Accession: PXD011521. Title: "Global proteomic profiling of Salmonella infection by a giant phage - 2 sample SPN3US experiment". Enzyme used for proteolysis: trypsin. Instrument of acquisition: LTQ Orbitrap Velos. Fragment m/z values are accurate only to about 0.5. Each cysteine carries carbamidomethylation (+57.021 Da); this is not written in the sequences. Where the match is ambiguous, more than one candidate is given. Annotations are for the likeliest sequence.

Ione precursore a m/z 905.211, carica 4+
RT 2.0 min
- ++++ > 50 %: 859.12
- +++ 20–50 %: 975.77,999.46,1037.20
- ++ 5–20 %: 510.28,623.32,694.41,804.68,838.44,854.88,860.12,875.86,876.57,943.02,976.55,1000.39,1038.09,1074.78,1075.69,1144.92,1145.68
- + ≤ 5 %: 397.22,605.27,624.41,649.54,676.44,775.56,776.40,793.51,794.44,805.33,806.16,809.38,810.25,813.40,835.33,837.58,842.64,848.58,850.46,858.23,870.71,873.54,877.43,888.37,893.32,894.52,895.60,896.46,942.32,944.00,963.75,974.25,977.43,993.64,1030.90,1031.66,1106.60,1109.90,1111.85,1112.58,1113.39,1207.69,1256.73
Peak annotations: 809.38 [y7] | 896.46 [y8 +S] | 1256.73 [y23²⁺] | 838.44 [y23³⁺] | 875.86 [y24³⁺ +L] | 975.77 [y27³⁺ +VTV] | 999.46 [y28³⁺ +A] | 1037.20 [y29³⁺ +I] | 1074.78 [y30³⁺ +L] | 1144.92 [y32³⁺ +PL] | 397.22 [b4] | 510.28 [b5 +L] | 694.41 [b7 +IA] | 793.51 [b8 +V] | 894.52 [b9 +T] | 993.64 [b10 +V] | 1106.60 [b11 +L] | 1207.69 [b12 +T] | 876.57 [b9-H2O] | 794.44 [b8 M+1] | 810.25 [y7 M+1] | 877.43 [b9-H2O M+1] | 895.60 [b9 M+1]
Proposed peptide: DAPLLIAVTVLTSM(ox)ETSDLHDLGVTLSPAEHAER (0.90)
Matched intensity: 44%
Cleavages seen: 12 of 33
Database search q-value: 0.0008
Precursor neutral mass: 3616.815 Da